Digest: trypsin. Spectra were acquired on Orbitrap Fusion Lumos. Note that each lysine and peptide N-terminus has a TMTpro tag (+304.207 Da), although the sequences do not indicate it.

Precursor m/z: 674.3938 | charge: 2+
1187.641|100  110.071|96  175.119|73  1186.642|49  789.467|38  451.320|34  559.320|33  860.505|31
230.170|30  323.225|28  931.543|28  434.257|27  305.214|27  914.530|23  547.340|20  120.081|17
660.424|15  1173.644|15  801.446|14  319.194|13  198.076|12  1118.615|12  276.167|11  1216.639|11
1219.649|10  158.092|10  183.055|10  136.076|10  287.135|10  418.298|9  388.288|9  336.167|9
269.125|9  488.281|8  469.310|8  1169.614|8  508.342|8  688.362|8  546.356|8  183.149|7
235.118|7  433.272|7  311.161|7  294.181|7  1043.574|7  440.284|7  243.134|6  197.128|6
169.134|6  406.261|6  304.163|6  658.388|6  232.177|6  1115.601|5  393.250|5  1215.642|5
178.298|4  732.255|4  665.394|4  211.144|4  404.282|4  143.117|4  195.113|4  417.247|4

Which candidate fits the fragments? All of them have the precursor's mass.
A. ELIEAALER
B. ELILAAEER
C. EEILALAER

The answer is ELIEAALER, option A. Ion types: b and y; matched: 14 for A, 8 for B and 9 for C.

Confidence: almost certain
Explained peaks:
  158.092 y_1-NH3+
  175.119 y_1+
  287.135 y_2-NH3+
  304.163 y_2+
  305.214 whole tag
  406.261 a_1+
  417.247 y_3+
  434.257 b_1+
  488.281 y_4+
  547.340 b_2+
  559.320 y_5+
  660.424 b_3+
  665.394 p-H2O++
  688.362 y_6+
  789.467 b_4+
  801.446 y_7+
  860.505 b_5+
  914.530 y_8+
  931.543 b_6+